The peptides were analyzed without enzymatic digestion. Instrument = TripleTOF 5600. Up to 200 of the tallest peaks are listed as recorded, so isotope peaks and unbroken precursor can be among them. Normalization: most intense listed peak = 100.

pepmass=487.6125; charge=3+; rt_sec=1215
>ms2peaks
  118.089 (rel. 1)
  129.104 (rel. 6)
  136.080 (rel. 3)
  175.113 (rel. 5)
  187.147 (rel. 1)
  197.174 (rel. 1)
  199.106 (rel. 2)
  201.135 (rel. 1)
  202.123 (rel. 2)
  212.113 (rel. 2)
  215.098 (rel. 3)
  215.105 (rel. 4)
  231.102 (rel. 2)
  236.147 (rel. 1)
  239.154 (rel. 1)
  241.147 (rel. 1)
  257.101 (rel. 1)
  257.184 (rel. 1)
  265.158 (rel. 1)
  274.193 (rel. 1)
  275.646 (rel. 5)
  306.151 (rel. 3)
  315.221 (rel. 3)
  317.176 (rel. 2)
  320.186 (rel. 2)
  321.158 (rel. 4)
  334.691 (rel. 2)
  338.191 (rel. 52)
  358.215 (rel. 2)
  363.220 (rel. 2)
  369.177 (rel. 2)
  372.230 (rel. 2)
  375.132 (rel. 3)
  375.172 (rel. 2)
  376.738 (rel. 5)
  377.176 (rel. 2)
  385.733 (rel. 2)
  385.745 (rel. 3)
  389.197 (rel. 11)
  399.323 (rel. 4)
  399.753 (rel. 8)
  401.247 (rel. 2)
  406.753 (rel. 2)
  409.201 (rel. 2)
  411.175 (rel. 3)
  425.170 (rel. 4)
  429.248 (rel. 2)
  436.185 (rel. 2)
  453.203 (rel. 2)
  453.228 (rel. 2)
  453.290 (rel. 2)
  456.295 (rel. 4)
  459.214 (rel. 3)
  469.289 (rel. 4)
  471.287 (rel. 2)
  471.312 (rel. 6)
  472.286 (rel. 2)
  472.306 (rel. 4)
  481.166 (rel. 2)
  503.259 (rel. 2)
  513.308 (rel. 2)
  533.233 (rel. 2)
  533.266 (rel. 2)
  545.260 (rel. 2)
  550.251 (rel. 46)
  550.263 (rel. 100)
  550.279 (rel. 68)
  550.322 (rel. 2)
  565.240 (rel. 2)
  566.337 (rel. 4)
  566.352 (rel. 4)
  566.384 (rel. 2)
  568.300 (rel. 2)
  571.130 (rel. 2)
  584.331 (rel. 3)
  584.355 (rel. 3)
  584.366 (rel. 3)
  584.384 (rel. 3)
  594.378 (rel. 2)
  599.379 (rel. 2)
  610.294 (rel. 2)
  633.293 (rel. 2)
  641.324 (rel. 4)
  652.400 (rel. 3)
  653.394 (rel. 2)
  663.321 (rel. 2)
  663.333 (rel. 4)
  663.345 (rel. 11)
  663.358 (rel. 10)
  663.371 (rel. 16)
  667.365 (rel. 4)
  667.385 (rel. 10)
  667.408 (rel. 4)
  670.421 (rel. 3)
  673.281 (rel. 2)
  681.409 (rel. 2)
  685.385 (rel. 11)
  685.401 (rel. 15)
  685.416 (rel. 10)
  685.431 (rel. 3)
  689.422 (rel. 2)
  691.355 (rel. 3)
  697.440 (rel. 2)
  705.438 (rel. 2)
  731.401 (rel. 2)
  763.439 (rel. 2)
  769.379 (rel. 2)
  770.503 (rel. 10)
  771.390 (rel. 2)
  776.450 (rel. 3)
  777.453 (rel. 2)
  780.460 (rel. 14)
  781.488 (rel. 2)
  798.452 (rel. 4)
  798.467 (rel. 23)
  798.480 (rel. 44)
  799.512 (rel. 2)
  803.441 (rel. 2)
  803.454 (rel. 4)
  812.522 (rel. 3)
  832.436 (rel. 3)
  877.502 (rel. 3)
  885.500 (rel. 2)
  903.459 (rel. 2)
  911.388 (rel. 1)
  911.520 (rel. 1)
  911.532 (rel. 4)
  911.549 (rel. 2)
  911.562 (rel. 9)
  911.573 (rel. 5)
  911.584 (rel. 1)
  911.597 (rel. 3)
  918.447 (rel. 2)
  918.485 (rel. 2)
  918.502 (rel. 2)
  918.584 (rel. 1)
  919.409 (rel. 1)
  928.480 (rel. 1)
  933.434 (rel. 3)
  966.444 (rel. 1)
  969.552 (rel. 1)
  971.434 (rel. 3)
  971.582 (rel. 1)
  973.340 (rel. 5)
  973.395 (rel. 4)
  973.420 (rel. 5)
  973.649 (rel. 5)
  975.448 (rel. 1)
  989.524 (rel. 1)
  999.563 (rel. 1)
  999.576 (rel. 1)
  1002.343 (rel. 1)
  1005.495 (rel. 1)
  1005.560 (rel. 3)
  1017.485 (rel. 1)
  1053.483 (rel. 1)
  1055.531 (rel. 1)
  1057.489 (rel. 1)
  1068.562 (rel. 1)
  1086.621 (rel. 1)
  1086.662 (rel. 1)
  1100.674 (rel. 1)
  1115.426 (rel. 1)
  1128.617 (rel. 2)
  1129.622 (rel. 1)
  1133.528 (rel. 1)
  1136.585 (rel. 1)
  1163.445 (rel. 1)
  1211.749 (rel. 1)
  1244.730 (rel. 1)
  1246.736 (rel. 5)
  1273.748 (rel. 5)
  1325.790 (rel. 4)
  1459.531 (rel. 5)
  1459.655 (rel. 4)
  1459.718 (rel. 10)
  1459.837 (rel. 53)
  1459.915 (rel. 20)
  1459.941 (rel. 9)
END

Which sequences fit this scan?
VDLKQTIIPDYR
ID confidence: 99%

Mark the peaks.
175.113 (y_1+); 215.105 (b_2+); 275.646 (y_4++); 321.158 (y_2-NH3+); 334.691 (b_6-NH3++); 338.191 (y_2+); 358.215 (internal KQT); 399.753 (b_7++); 436.185 (y_3-NH3+); 453.203 (y_3+); 456.295 (b_4+); 503.259 (y_8++); 533.233 (y_4-NH3+); 550.263 (y_4+); 566.337 (b_5-H2O+); 584.331 (b_5+); 663.345 (y_5+); 667.385 (b_6-H2O+); 685.385 (b_6+); 776.450 (y_6+); 777.453 (y_6+ 13C); 780.460 (b_7-H2O+); 798.467 (b_7+); 877.502 (y_7+); 911.562 (b_8+); 1005.560 (y_8+); 1246.736 (y_10+)